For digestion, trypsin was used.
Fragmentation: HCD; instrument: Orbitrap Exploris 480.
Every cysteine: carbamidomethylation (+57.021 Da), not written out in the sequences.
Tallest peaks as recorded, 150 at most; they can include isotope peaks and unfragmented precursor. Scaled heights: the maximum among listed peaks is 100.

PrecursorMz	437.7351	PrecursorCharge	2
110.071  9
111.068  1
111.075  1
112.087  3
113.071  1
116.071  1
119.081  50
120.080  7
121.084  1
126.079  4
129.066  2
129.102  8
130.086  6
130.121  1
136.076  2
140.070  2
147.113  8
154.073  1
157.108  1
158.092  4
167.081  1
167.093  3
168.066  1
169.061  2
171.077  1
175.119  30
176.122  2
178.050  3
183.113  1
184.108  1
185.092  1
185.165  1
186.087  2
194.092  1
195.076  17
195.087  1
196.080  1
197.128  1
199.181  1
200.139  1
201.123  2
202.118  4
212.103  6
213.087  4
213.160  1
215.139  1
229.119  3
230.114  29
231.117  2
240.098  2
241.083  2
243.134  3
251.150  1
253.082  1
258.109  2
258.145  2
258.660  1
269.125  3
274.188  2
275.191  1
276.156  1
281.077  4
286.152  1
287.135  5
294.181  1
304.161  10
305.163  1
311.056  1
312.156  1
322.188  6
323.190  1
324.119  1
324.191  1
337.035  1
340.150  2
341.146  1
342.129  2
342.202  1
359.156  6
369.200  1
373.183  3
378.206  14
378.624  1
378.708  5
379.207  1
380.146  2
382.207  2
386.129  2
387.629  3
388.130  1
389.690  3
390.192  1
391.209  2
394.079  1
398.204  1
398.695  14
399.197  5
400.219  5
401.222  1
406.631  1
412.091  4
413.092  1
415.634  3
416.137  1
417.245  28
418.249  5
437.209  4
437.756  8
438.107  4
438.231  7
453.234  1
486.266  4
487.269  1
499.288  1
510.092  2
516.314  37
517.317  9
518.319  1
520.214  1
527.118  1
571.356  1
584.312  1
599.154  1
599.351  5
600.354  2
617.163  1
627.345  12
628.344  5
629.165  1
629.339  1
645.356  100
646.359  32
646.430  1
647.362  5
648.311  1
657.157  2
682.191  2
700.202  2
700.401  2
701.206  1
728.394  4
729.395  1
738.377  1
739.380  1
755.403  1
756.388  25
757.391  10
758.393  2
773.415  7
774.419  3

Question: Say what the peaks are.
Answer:
175.119: y1
304.161: y2
417.245: y3
516.314: y4
258.660: y4++
645.356: y5
773.415: y6
230.114: b2
359.156: b3
157.108: y1-H2O
158.092: y1-NH3
286.152: y2-H2O
287.135: y2-NH3
400.219: y3-NH3
499.288: y4-NH3
627.345: y5-H2O
755.403: y6-H2O
756.388: y6-NH3
378.206: y6-H2O++
212.103: b2-H2O
213.087: b2-NH3
341.146: b3-H2O
342.129: b3-NH3
202.118: a2
185.165: int(VL-CO)
201.123: int(EV-CO)
213.160: int(VL)
215.139: int(LE-CO)
229.119: int(EV)
240.098: int(QE-H2O)
243.134: int(LE)
258.109: int(QE)
324.191: int(EVL-H2O)
342.202: int(EVL)
112.087: immonium R-NH3
176.122: y1 M+1
231.117: b2 M+1
305.163: y2 M+1
378.708: y6-H2O++ M+1
379.207: y6-H2O++ M+2
401.222: y3-NH3 M+1
418.249: y3 M+1
517.317: y4 M+1
518.319: y4 M+2
628.344: y5-H2O M+1
646.359: y5 M+1
647.362: y5 M+2
757.391: y6-NH3 M+1
758.393: y6-NH3 M+2
774.419: y6 M+1

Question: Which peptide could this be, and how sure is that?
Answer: TQEVLER
P(correct): 99%